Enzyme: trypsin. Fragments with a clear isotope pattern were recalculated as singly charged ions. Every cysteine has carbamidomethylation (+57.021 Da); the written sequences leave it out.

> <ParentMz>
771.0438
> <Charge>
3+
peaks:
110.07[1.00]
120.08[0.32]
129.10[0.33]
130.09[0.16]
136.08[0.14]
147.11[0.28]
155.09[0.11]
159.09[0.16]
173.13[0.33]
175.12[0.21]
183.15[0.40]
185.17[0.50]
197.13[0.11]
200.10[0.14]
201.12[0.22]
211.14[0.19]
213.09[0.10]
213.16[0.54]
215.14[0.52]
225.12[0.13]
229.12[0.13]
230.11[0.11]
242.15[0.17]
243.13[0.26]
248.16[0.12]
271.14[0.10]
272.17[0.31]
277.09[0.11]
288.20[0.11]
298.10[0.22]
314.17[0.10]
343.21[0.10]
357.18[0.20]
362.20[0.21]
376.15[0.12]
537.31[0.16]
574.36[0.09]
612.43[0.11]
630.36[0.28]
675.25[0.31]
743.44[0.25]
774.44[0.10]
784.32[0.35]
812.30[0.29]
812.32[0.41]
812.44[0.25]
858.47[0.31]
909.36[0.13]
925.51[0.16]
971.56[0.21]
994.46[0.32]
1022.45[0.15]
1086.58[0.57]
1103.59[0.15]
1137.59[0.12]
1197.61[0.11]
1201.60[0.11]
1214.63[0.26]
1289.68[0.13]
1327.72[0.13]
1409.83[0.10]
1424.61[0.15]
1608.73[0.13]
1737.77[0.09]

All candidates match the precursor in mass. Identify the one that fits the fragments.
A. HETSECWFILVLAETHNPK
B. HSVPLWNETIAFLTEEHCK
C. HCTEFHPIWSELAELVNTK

C, peptide HCTEFHPIWSELAELVNTK. b and y ions matched: 1 for A, 1 for B and 15 for C.

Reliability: 99%
Annotation: 110.07: Imm-H; 1086.58: y10-NH3+; 812.32: b6+; 784.32: a6+; 129.10: y1-H2O+; 994.46: a8+; 120.08: Imm-F; 675.25: b5+; 147.11: y1+; 298.10: b2+; 362.20: y3+; 130.09: y1-NH3+; 159.09: Imm-W; 1424.61: b11+; 1103.59: y10+; 1022.45: b8+; 1608.73: b13+; 1289.68: y11+; 909.36: b7+; 248.16: y2+; 774.44: y7+; 314.17: int. ELA; 1737.77: b14+; 574.36: y5+